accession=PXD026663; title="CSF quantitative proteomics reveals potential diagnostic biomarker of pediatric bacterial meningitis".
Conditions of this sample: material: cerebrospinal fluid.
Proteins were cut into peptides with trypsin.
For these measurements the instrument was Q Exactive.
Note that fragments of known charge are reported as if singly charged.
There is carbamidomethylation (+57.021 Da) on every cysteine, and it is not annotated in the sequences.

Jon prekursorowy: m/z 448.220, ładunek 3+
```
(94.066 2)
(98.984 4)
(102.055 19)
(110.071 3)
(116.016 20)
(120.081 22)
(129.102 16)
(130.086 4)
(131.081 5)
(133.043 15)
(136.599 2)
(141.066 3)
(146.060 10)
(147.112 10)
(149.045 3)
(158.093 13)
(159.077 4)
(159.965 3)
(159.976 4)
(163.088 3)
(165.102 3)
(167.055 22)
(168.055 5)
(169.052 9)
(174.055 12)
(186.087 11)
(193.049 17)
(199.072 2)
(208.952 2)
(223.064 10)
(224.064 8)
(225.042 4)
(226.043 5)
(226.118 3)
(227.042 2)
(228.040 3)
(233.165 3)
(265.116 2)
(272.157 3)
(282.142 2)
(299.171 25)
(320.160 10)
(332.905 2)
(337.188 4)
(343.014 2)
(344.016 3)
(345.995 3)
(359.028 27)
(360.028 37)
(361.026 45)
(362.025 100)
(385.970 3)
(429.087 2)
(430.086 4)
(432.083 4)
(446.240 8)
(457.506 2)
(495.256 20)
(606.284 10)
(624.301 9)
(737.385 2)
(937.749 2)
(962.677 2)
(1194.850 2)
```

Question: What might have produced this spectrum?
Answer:
* NALFCLESAW[Trp->Kynurenin]K [0.90]

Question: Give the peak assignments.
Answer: 102.055 Imm-E | 120.081 Imm-F | 129.102 y1-H2O | 130.086 y1-NH3 | 133.043 Imm-C(cam) | 147.112 y1 | 158.093 a2 | 186.087 b2 | 282.142 b3-NH3 | 299.171 b3 | 320.160 y2-NH3 | 337.188 y2 | 446.240 b4 | 495.256 y4 | 606.284 y5-H2O | 624.301 y5 | 737.385 y6

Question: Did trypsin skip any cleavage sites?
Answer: Zero missed sites.

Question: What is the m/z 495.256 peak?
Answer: The peak at m/z 495.256 is y4: the last 4 residues (SAWK), charge 1+.

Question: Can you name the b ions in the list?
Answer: b2, b3 and b4.

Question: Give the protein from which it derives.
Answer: Alpha-2-macroglobulin (A2M, P01023), residues 1123 to 1133.